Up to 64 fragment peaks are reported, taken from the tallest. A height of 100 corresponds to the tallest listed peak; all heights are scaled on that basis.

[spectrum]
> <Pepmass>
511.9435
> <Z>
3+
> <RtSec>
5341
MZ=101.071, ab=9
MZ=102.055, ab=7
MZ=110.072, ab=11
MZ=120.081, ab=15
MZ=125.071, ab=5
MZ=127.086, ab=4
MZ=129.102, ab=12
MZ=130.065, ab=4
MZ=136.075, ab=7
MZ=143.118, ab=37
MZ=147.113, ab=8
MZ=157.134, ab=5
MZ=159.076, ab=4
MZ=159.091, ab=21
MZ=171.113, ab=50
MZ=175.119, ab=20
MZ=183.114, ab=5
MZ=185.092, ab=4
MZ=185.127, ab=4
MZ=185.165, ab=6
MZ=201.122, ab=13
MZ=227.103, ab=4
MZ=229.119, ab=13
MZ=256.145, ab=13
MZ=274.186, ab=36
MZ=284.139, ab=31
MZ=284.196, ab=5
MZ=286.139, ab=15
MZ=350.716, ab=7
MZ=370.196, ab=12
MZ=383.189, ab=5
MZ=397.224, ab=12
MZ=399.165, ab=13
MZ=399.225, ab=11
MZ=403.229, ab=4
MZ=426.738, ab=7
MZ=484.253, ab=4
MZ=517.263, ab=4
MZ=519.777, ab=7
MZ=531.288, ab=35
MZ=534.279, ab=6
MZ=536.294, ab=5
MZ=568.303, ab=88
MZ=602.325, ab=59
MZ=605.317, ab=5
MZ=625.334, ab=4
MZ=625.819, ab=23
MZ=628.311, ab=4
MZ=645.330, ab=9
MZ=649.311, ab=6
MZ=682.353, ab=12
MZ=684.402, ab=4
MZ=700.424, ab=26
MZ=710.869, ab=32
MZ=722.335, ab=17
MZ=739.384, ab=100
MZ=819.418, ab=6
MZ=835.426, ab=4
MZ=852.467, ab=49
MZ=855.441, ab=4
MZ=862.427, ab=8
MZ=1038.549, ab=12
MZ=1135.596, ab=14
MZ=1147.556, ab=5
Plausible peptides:
1) LGIDPWLHAGAEVR (very strong, 99%)
Mods: none | Monoisotopic mass: 1532.8100 Da | Mass error: -0.8 ppm | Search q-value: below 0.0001 | Measured neutral mass: 1532.809 Da
Annotation:
102.055 → imm. E
110.072 → imm. H
143.118 → a2+
159.091 → imm. W
171.113 → b2+
175.119 → y1+
201.122 → int ID-CO
229.119 → int ID
256.145 → int PW-CO
274.186 → y2+
284.139 → int PW
284.196 → b3+
286.139 → int GID
370.196 → y7++
383.189 → int GIDP
397.224 → int PWL
399.165 → int DPW
399.225 → b4+
403.229 → y3+
426.738 → y8++
519.777 → y9++
531.288 → y5+
534.279 → int PWLH
568.303 → y10++
602.325 → y6+
605.317 → int PWLHA
625.819 → y11++
682.353 → b6+
710.869 → y13++
739.384 → y7+
852.467 → y8+
1038.549 → y9+
1135.596 → y10+

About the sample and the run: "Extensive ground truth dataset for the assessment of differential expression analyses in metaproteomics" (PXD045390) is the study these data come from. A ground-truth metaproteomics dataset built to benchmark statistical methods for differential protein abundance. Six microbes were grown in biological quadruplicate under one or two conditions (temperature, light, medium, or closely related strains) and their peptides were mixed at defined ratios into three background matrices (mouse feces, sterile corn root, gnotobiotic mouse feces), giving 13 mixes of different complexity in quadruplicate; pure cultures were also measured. The enzyme used for digestion was trypsin. Run on Orbitrap Exploris 480, fragmented with HCD.